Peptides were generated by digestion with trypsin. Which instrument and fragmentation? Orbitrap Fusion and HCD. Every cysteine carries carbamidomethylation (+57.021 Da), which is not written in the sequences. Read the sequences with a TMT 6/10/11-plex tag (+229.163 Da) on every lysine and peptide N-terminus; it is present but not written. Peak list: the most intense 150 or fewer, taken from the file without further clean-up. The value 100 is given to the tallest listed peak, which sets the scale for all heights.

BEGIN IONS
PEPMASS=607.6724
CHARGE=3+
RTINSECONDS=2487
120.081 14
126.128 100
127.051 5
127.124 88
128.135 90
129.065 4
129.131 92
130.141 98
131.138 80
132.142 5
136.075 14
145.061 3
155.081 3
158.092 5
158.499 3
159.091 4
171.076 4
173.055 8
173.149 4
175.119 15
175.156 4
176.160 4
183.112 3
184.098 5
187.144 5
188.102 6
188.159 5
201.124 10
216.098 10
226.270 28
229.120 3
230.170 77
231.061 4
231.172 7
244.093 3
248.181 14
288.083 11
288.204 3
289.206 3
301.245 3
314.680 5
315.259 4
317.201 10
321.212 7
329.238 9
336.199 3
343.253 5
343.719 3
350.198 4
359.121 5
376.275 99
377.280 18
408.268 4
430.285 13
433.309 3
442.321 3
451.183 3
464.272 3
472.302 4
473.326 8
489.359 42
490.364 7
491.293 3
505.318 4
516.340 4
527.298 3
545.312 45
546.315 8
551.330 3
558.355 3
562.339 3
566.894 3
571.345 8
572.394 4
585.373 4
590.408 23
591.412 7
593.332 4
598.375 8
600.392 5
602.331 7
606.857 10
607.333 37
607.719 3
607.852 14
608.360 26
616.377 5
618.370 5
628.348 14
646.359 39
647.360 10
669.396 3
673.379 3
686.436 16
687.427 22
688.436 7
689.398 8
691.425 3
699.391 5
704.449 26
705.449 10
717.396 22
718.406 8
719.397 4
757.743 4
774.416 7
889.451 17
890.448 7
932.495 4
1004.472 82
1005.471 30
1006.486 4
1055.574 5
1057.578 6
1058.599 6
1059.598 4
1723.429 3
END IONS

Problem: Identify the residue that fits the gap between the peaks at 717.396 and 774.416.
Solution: A residue mass of 57.021, that of glycine (G), matches the observed gap of 57.020.

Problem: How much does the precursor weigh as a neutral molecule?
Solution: It is 1819.995 Da, since (m/z − 1.00728) × 3 gives that value.

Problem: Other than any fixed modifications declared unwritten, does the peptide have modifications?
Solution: No, there is none to report.

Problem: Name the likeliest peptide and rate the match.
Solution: SLDTAGDDINTIK
Probability correct: 0.99
Could also be: none

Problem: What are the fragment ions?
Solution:
  376.275 y1
  489.359 y2
  590.408 y3
  704.449 y4
  317.201 b1
  430.285 b2
  545.312 b3
  646.359 b4
  717.396 b5
  774.416 b6
  889.451 b7
  1004.472 b8
  572.394 y3-18
  686.436 y4-18
  687.427 y4-17
  527.298 b3-18
  628.348 b4-18
  699.391 b5-18
  289.206 a1
  689.398 a5
  129.065 int AG
  145.061 int GD-28
  173.055 int GD
  188.102 int NT-28
  201.124 int LD-28
  216.098 int NT
  229.120 int LD
  231.061 int DD
  244.093 int AGD
  288.083 int GDD
  359.121 int AGDD
  230.170 whole tag
  126.128 reporter
  127.124 reporter
  128.135 reporter
  129.131 reporter
  130.141 reporter
  131.138 reporter
  132.142 reporter 13C
  231.172 whole tag 13C
  377.280 y1 13C
  490.364 y2 13C
  546.315 b3 13C
  591.412 y3 13C
  647.360 b4 13C
  688.436 y4-17 13C
  705.449 y4 13C
  718.406 b5 13C
  890.448 b7 13C
  1005.471 b8 13C

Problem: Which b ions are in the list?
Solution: b1, b2, b3, b4, b5, b6, b7 and b8.

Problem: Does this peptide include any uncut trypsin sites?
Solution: None were missed.